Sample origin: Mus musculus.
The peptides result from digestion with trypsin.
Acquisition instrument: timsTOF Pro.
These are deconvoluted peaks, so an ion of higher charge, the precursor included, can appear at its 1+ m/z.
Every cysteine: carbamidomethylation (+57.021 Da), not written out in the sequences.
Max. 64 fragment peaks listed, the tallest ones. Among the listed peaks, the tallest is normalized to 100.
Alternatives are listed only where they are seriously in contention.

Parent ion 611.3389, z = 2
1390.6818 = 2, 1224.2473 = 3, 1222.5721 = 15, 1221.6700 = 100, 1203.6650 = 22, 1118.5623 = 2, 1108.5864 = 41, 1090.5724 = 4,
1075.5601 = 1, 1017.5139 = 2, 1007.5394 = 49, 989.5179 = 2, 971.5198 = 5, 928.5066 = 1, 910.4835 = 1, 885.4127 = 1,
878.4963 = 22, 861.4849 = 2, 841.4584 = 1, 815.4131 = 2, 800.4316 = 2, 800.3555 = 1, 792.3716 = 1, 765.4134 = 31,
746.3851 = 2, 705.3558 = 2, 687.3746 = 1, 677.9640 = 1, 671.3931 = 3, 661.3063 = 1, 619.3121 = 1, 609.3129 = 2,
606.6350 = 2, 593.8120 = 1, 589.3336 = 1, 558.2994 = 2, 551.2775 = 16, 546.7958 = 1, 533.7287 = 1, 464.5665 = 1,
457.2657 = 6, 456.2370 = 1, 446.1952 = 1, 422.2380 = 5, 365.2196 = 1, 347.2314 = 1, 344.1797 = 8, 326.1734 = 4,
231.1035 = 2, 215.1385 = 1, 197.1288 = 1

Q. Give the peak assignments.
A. b2-H2O at 197.1288, b2 at 215.1385, b3-H2O at 326.1734, b3 at 344.1797, y3 at 365.2196, y4 at 422.2380, b8-NH3++ at 456.2370, b4 at 457.2657, y5 at 551.2775, b5 at 671.3931, y6 at 765.4134, b6 at 800.4316, y7-NH3 at 861.4849, y7 at 878.4963, b8-H2O at 910.4835, b8 at 928.5066, y8-H2O at 989.5179, y8 at 1007.5394, b9 at 1075.5601, y9-H2O at 1090.5724, y9 at 1108.5864, precursor at 1221.6700

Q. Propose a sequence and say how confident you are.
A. ITEIK(+86.04)EGAFK (confidence 90%)

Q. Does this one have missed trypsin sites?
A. Zero missed sites.

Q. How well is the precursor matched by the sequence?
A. A theoretical m/z of 611.3399 puts the error at -1.6 ppm.